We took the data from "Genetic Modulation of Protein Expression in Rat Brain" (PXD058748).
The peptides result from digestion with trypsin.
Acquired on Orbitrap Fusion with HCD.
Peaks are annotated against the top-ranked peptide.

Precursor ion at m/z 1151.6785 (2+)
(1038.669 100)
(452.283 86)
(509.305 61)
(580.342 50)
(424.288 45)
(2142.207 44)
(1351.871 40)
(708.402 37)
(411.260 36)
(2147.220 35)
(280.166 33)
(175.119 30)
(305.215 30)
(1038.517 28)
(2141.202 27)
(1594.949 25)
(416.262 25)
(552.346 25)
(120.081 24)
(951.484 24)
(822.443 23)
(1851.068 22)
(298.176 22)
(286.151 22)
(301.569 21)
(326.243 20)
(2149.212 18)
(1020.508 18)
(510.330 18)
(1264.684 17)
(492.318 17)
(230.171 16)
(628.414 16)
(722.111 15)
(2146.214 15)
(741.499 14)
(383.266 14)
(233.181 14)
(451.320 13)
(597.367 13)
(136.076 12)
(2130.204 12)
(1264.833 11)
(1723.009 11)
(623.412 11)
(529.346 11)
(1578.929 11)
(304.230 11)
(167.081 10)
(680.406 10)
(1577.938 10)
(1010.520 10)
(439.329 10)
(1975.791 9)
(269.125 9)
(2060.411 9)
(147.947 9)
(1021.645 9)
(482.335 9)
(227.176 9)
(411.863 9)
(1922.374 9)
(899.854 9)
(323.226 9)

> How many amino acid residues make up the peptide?
18 residues.

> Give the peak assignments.
175.12  y1
416.26  y3
529.35  y4
628.41  y5
741.50  y6
1038.67  y9
1264.83  y11
1351.87  y12
1594.95  y14
1723.01  y15
1851.07  y17
452.28  b1
509.31  b2
580.34  b3
708.40  b4
822.44  b5
951.48  b6
1038.52  b7
1264.68  b9
286.15  y2-NH3
1021.65  y9-NH3
1577.94  y14-NH3
1020.51  b7-H2O
424.29  a1
552.35  a3
680.41  a4
1010.52  a7
227.18  int(LL)
280.17  int(LPS-H2O)
298.18  int(LPS)
326.24  int(ILV)
411.26  int(SLLP)
439.33  int(ILVL)
510.33  int(PSILV)
623.41  int(PSILVL)
120.08  Imm-F
305.22  tag ion
1578.93  y14-NH3 iso1

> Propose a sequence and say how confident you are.
[+304.2071]-FGAQNESLLPSILVLLQR
Match confidence: very high, 99%
Other candidates: none

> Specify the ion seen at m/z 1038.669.
The ion y9 accounts for m/z 1038.669: the last 9 residues (PSILVLLQR), charge 1+.

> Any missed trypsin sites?
The peptide contains none.

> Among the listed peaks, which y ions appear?
y1, y3, y4, y5, y6, y9, y11, y12, y14, y15 and y17.